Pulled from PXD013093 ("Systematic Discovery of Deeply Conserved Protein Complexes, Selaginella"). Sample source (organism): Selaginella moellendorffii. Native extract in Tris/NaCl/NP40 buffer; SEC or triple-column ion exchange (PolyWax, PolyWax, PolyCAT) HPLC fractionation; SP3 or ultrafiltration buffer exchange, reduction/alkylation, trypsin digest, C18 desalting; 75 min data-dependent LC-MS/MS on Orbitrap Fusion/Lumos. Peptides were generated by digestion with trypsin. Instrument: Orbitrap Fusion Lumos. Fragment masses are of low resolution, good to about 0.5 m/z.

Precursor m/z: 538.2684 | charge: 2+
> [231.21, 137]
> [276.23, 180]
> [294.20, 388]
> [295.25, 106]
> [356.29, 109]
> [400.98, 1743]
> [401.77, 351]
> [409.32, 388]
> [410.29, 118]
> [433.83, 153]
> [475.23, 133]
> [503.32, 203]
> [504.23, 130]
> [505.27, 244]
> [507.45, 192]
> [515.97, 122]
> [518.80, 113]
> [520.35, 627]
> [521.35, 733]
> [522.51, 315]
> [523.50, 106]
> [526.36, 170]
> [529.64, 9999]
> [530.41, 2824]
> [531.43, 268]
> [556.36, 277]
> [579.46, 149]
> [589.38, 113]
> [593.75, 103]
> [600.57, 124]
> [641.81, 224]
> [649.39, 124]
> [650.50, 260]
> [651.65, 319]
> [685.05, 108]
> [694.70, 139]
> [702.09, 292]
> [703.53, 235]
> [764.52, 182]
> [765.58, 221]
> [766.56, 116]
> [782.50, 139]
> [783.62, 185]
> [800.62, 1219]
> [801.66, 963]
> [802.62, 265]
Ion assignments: 294.20 (y2 +FK); 409.32 (y3 +D); 556.36 (y4 +F); 703.53 (y5 +F); 800.62 (y6 +P); 400.98 (y6(2+)); 520.35 (b4); 503.32 (b4-17); 650.50 (b5-17); 529.64 (p-18(2+)); 410.29 (y3+i)
Assignment: QFPFFDFK
Confidence: high
Mods: none | Calculated monoisotopic mass: 1074.5175 Da | Error: +4.4 ppm | Intensity explained: 60% | Cleavages seen: 5 of 7 | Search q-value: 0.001 | Observed mass: 1074.522 Da | Order taken from the database: Q1-F2, F7-K8